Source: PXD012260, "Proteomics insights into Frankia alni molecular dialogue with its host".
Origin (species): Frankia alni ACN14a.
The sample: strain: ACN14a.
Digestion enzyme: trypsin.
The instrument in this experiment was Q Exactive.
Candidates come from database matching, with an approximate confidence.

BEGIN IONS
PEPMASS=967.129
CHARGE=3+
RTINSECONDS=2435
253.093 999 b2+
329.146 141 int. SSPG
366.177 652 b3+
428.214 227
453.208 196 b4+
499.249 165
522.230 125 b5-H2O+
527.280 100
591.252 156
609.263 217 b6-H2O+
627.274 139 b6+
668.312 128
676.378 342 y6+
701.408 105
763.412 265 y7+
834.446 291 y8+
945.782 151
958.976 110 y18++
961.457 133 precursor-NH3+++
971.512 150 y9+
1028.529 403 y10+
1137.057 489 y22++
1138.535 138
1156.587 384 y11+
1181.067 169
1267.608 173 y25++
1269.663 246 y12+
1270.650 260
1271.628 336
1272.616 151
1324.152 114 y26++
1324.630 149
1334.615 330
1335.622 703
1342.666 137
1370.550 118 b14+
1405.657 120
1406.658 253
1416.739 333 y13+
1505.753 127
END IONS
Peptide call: DHLSSSPGSDSGDQIFIQGHASPGIYAR
Probability correct: 99%
Modifications: none; Matched intensity: 61%; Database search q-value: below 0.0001; Organism: Frankia alni